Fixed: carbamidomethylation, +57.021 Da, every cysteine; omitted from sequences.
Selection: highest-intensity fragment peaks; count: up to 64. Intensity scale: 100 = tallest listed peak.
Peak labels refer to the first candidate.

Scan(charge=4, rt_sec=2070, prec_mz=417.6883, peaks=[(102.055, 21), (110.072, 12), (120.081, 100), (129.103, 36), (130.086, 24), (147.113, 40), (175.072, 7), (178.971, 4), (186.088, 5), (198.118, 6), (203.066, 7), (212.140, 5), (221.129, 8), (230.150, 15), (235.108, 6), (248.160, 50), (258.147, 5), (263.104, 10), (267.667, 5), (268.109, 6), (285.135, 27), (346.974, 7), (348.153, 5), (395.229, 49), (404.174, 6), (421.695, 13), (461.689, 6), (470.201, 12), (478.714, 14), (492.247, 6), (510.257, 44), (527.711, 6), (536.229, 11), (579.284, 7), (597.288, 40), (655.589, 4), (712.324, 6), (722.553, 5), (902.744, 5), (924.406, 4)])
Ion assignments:
147.11 → y1
248.16 → y2
395.23 → y3
198.12 → y3²⁺
510.26 → y4
597.29 → y5
712.32 → y6
285.14 → b2
421.70 → b7²⁺
478.71 → b8²⁺
536.23 → b9²⁺
129.10 → y1-H2O
130.09 → y1-NH3
230.15 → y2-H2O
492.25 → y4-H2O
579.28 → y5-H2O
348.15 → y6-NH3²⁺
470.20 → b8-NH3²⁺
527.71 → b9-NH3²⁺
175.07 → internal DS-CO
203.07 → internal DS
235.11 → internal DF-CO
263.10 → internal DF
102.06 → Imm-E
110.07 → Imm-H
120.08 → Imm-F
Rank 1: FHKGEENNDSDFTK (99%)
Mods: none
Mass error: +1.1 ppm
Matched intensity: 88%
Bond coverage: 8 of 13
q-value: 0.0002
Neutral mass: 1666.724 Da
Order not shown by the fragments: F1-H2, K3-N7

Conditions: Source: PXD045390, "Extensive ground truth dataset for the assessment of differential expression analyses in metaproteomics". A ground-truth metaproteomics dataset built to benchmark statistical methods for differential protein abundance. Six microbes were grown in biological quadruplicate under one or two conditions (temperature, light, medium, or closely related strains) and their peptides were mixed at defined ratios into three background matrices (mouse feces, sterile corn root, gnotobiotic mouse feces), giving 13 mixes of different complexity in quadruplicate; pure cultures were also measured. Digestion protease: trypsin. Instrument used: Orbitrap Exploris 480. Fragmentation used: HCD.